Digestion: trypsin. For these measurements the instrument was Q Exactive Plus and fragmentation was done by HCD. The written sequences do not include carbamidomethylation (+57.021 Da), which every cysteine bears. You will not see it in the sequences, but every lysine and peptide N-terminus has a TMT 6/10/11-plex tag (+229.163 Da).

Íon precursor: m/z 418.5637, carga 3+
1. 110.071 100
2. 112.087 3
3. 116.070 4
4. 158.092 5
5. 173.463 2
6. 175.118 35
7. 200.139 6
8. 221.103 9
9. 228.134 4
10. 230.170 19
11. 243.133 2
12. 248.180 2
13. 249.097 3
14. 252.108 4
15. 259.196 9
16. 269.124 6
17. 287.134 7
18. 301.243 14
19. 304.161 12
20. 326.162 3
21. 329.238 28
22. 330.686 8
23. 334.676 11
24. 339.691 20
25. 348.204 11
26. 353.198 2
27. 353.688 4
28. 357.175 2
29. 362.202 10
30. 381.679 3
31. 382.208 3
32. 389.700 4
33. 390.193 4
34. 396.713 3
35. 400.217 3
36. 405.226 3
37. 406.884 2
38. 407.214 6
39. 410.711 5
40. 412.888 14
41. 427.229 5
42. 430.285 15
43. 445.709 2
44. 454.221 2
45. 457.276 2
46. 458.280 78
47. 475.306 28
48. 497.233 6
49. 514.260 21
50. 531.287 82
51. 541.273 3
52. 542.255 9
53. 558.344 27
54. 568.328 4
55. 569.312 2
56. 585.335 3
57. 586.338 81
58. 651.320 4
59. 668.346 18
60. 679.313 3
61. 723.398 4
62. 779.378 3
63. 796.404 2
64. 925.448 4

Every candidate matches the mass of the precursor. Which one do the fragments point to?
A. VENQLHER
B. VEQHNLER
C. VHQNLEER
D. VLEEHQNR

Pick B, VEQHNLER.

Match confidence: near certain
Interpreted peaks: immonium H 110.071, immonium R-NH3 112.087, y1-NH3 158.092, y1 175.118, int. NL-CO 200.139, int. NL 228.134, intact tag 230.170, int. LE 243.133, int. HN 252.108, y2-NH3 287.134, a1 301.243, y2 304.161, y5-NH3²⁺ 326.162, b1 329.238, y5²⁺ 334.676, b4-H2O²⁺ 353.198, b4-NH3²⁺ 353.688, int. NLE 357.175, b4²⁺ 362.202, y6-H2O²⁺ 389.700, y6-NH3²⁺ 390.193, y3-NH3 400.217, b5-NH3²⁺ 410.711, precursor-NH3³⁺ 412.888, a2 430.285, y7-H2O²⁺ 454.221, b2 458.280, y4-NH3 514.260, y4 531.287, a3 558.344, b3-H2O 568.328, b3-NH3 569.312, b3 586.338, y5-NH3 651.320, y5 668.346, b4 723.398, y6-NH3 779.378, y6 796.404, y7 925.448